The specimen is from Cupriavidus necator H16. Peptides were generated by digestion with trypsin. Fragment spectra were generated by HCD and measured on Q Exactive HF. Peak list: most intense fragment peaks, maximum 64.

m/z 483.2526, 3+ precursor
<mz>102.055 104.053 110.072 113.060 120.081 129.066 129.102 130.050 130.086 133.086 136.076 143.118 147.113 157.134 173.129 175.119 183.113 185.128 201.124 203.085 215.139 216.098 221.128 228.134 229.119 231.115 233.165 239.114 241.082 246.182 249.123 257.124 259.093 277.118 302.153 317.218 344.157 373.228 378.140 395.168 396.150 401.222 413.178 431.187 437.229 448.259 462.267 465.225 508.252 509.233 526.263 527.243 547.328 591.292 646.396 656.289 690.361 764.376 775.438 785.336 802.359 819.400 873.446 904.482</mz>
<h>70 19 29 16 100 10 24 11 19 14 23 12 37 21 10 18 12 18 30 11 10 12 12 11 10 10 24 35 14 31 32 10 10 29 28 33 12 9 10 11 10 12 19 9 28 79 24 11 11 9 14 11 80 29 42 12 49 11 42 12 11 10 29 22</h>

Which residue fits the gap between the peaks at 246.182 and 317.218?
The match is alanine (A): gap 71.036, residue mass 71.037.

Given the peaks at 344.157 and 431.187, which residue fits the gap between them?
gap=87.030; residue=serine (S); residue mass=87.032

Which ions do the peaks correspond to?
[(147.11, "y1"), (246.18, "y2"), (317.22, "y3"), (448.26, "y4"), (547.33, "y5"), (646.40, "y6"), (775.44, "y7"), (904.48, "y8"), (129.07, "b2"), (344.16, "b4"), (431.19, "b5"), (802.36, "b8"), (129.10, "y1-H2O"), (130.09, "y1-NH3"), (413.18, "b5-H2O"), (526.26, "b6-H2O"), (527.24, "b6-NH3"), (656.29, "b7-NH3"), (785.34, "b8-NH3"), (302.15, "int(VMA)"), (401.22, "int(VVMA)"), (102.06, "E immonium"), (104.05, "M immonium")]

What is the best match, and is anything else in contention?
AGNTSLEEVVMAVK (near certain, 99%)

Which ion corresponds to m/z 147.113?
It is y1 at m/z 147.113: the last residue (K), charge 1+.

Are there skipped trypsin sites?
None.